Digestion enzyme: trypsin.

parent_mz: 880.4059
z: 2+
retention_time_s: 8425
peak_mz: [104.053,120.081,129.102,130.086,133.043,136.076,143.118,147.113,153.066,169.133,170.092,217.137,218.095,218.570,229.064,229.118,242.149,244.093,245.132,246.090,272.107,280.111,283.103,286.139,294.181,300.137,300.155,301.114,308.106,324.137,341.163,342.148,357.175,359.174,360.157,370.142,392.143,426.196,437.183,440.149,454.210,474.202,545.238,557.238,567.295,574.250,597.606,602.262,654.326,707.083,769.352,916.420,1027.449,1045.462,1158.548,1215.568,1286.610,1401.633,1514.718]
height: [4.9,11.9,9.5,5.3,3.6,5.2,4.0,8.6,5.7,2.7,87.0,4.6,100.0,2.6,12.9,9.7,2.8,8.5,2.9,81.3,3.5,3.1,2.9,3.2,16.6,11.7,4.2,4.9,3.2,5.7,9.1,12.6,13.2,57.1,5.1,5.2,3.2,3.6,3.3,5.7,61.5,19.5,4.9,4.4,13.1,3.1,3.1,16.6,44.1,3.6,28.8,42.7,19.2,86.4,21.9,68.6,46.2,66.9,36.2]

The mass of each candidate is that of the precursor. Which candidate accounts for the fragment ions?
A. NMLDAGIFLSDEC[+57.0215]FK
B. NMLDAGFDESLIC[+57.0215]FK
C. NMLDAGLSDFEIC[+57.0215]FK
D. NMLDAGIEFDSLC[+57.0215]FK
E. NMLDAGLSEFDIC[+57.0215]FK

D fits best. b and y ions matched to peaks: 14 for A, 14 for B, 15 for C, 18 for D and 15 for E.

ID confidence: 0.99
Assigned peaks:
- imm(M), 104.05
- imm(F), 120.08
- y1-18, 129.10
- y1-17, 130.09
- imm(C(cam)), 133.04
- y1, 147.11
- internal ML-28, 217.14
- a2, 218.10
- b2-17, 229.06
- internal LD, 229.12
- internal AGI, 242.15
- internal DAG, 244.09
- internal ML, 245.13
- b2, 246.09
- internal C[+57.0215]F-28, 280.11
- y2, 294.18
- internal LDA, 300.16
- internal C[+57.0215]F, 308.11
- b3-18, 341.16
- b3-17, 342.15
- internal LDAG, 357.18
- b3, 359.17
- internal MLD, 360.16
- internal EFD, 392.14
- y3-17, 437.18
- y3, 454.21
- b4, 474.20
- b5, 545.24
- y4, 567.30
- b6, 602.26
- y5, 654.33
- y6, 769.35
- y7, 916.42
- y8-18, 1027.45
- y8, 1045.46
- y9, 1158.55
- y10, 1215.57
- y11, 1286.61
- y12, 1401.63
- y13, 1514.72